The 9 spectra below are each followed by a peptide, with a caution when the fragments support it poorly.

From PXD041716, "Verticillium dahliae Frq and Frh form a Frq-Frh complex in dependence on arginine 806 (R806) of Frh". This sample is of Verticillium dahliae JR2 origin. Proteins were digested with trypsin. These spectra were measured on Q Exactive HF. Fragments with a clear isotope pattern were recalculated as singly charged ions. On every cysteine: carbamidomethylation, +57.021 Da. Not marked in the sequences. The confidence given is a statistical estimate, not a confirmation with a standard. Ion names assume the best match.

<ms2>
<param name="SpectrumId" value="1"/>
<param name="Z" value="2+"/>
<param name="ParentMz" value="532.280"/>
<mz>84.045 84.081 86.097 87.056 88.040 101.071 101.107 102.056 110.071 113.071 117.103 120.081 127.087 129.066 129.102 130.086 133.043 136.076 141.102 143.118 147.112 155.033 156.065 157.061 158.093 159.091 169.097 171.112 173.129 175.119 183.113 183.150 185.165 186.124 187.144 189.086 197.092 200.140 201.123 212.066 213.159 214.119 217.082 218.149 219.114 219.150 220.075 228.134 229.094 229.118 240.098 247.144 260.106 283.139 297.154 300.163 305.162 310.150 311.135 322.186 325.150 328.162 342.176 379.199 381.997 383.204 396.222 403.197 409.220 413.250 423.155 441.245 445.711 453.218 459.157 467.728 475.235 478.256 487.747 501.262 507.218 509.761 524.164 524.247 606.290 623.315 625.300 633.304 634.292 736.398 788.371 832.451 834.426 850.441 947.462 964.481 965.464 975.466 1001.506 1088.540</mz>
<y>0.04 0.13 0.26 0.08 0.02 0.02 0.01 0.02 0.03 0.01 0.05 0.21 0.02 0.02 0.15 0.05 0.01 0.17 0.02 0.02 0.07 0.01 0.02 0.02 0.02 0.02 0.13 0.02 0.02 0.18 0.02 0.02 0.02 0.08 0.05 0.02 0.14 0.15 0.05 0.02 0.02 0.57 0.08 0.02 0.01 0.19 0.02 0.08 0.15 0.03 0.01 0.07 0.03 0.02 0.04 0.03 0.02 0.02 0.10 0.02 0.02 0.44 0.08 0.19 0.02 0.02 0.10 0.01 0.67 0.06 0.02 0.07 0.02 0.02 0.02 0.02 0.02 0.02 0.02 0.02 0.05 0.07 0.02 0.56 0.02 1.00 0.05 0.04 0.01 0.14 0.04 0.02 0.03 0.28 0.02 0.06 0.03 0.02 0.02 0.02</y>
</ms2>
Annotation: no ion series assigned
Assignment: unidentified

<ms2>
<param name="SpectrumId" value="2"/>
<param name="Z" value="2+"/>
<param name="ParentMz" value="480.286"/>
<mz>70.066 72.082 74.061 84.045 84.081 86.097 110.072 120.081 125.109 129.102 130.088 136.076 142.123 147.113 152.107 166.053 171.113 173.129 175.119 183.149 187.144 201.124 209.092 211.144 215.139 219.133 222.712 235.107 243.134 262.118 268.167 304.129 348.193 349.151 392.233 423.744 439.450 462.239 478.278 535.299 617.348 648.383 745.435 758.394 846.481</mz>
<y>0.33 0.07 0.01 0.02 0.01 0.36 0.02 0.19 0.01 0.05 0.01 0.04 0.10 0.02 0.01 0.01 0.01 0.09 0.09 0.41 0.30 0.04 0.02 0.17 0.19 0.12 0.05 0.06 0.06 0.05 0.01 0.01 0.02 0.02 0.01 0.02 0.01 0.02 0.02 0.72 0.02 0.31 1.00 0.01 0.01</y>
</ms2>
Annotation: no ion series assigned
Assignment: none found

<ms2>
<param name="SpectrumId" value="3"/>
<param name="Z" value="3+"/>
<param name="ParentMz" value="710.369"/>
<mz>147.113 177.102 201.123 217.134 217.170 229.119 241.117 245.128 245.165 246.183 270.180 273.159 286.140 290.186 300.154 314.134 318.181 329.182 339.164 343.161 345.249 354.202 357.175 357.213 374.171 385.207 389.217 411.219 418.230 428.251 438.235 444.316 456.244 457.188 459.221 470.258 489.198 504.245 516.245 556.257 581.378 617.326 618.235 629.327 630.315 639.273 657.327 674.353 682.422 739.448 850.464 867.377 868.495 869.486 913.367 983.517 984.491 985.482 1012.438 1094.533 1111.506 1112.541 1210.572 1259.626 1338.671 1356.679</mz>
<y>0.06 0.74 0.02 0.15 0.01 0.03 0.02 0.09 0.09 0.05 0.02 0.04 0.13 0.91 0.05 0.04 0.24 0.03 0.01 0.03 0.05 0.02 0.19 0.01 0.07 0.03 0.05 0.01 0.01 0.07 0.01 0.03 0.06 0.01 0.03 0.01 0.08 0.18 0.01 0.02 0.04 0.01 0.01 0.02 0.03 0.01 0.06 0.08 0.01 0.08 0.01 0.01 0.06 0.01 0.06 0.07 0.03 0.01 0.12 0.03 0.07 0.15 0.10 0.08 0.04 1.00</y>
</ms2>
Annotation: no ion series assigned
Assignment: no reliable match

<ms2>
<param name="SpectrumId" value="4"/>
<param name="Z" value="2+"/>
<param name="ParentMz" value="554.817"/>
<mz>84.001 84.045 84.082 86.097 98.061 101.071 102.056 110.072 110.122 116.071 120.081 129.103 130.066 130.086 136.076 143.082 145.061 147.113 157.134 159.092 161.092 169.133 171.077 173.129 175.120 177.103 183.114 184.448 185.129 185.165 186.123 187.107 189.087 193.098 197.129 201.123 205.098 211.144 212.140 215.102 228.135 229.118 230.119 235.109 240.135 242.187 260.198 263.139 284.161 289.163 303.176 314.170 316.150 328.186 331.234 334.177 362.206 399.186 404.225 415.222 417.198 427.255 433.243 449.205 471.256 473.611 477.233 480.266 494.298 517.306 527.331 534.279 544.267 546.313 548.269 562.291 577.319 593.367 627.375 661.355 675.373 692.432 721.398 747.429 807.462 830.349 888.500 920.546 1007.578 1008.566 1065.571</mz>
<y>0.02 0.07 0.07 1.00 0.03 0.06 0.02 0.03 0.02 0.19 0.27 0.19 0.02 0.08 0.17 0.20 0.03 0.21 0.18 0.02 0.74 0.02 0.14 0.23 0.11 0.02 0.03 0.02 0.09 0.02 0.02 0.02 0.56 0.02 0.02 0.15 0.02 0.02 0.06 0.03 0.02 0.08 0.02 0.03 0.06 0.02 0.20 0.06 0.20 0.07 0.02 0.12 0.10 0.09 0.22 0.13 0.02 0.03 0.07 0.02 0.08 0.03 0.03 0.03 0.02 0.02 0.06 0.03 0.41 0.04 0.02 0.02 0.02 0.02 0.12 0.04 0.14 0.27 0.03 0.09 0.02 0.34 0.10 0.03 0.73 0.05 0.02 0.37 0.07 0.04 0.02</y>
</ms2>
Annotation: no ion series assigned
Assignment: none found

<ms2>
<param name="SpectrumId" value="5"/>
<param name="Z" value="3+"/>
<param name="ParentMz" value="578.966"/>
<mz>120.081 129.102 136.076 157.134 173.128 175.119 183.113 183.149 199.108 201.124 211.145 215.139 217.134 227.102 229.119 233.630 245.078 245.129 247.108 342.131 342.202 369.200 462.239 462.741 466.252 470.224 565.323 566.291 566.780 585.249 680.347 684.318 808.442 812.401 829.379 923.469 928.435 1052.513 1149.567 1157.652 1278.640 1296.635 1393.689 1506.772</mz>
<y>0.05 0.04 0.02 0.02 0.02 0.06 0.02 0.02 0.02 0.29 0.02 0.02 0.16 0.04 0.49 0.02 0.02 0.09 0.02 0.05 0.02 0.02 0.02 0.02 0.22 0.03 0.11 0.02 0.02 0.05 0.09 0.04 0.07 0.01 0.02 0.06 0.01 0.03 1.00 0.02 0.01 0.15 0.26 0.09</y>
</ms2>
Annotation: no ion series assigned
Assignment: no peptide assigned

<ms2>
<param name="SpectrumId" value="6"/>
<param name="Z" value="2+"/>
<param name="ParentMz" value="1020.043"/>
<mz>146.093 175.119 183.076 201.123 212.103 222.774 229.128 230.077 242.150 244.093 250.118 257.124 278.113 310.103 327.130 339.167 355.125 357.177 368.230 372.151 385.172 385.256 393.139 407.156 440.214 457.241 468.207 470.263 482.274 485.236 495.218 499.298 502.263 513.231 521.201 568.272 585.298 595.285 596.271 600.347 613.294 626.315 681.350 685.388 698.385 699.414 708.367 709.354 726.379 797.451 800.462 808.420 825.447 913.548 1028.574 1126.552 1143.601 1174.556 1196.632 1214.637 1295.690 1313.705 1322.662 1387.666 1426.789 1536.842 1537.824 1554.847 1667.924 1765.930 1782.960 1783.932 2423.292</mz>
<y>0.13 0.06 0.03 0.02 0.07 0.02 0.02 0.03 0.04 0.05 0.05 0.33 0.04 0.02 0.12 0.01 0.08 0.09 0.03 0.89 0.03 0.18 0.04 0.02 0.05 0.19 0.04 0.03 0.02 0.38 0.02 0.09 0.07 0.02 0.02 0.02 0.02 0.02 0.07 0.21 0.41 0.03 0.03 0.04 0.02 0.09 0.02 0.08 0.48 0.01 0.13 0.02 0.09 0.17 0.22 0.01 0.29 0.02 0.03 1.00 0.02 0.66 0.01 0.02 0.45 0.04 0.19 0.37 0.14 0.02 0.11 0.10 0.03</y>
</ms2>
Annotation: no ion series assigned
Assignment: unassigned

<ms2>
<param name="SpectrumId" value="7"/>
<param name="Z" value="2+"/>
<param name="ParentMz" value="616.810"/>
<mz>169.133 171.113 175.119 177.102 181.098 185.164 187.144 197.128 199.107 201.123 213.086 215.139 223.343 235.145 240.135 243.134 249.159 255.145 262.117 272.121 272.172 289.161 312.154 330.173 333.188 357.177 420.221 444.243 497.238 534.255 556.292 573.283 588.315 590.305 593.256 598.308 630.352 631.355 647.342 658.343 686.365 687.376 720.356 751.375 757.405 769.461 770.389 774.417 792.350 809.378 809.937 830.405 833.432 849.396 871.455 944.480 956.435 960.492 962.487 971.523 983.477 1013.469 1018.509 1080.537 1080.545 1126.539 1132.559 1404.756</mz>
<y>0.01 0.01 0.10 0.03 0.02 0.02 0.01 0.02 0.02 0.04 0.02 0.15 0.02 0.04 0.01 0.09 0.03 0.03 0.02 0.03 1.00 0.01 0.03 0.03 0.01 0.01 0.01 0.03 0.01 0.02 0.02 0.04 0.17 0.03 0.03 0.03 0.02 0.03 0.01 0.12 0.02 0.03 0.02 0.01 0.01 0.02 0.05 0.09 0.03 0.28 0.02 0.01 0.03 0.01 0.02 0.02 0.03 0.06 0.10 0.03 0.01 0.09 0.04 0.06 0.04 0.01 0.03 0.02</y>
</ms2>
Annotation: no ion series assigned
Assignment: not identified

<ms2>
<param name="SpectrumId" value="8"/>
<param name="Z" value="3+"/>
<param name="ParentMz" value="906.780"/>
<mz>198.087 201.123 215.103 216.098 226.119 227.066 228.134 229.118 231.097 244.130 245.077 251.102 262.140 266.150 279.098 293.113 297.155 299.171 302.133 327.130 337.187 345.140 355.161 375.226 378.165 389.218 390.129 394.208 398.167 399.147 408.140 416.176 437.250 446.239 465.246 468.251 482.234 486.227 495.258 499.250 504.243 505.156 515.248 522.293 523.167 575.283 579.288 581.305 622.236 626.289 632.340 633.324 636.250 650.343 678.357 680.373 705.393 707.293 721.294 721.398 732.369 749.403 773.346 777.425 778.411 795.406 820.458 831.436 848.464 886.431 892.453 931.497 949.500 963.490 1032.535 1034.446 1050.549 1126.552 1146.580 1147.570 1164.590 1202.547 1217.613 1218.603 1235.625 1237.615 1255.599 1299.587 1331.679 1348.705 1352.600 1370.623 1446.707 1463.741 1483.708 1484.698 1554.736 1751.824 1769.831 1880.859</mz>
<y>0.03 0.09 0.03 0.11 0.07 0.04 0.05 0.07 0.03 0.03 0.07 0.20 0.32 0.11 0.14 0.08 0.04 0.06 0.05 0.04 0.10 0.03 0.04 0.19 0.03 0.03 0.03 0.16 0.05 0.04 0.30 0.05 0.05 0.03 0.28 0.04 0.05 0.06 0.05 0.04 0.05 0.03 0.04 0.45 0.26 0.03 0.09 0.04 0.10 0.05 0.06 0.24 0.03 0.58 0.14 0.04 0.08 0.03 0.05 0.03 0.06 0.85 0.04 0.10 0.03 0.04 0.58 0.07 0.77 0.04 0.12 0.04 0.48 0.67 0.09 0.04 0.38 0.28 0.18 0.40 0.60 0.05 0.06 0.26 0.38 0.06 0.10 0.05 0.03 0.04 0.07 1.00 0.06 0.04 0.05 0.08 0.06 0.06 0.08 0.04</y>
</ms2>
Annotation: no ion series assigned
Assignment: no confident match

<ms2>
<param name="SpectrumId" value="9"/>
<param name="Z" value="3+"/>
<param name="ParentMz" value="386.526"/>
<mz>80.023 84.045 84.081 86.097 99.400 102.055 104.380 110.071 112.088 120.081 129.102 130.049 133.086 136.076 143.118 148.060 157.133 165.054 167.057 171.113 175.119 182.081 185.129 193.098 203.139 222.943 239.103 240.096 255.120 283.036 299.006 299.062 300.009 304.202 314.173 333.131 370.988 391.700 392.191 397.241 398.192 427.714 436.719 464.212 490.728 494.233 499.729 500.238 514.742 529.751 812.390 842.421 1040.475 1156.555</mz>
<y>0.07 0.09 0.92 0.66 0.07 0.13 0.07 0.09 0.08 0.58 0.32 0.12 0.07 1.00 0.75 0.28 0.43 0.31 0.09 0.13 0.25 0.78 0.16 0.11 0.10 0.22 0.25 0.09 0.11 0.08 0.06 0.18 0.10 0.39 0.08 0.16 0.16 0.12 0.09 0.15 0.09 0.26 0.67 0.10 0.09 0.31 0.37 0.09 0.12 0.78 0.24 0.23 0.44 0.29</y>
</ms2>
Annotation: no ion series assigned
Assignment: not identified